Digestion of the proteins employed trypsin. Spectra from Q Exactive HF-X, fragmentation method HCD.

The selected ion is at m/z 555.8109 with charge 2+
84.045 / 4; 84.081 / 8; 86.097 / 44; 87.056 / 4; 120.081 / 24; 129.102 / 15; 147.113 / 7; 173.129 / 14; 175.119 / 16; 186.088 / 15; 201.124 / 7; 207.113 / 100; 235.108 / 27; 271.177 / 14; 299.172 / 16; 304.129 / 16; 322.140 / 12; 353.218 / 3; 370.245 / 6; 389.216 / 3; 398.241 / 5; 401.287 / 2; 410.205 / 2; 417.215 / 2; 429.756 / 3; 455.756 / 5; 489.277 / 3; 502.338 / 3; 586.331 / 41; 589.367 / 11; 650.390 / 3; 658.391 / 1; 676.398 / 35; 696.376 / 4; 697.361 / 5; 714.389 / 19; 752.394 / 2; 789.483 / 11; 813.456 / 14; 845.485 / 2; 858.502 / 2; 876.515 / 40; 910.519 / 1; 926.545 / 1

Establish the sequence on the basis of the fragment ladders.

Precursor m/z 555.8109 at 2+ works out to 1109.607 Da neutral mass.

The y series is read from the C-terminus and starts from water plus a proton (19.018):
y1 175.119: +156.101 = R
y3 401.287: +226.168 = maybe L/I + L/I
y4 502.338: +101.051 = T
y5 589.367: +87.029 = S
y6 676.398: +87.031 = S
y7 789.483: +113.085 = L/I
y8 876.515: +87.032 = S
From the end of the y ladder to the whole peptide (MH+): 234.10 = maybe A + Y, or F + S, or H + P; order not shown

Take a proton (1.007) as the start and read the b series from the N-terminus:
b2 235.108: +234.101 = maybe A + Y, or F + S, or H + P; order not shown
b3 322.140: +87.032 = S

From these steps alone: <gap 234.101>SLSST<gap 226.168>R. L = Leu or Ile.

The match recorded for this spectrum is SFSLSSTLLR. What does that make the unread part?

234.101 Da is SF, whose residues add up to 234.100.
226.168 Da is LL, whose residues add up to 226.168.
Whole peptide: calculated 1109.608 Da, measured 1109.607.

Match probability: 99%
Fragment annotation: a2 at 207.113, L/I immonium at 86.097, y8 at 876.515, y6 at 676.398, b2 at 235.108, F immonium at 120.081, y1 at 175.119, b3-H2O at 304.129, y2-NH3 at 271.177, int(SL-CO) at 173.129, b3 at 322.140, y7 at 789.483, y5 at 589.367, int(SL) at 201.124, y4 at 502.338, y8-H2O²⁺ at 429.756, y8-H2O at 858.502, y3 at 401.287, b4-H2O at 417.215, y6-H2O at 658.391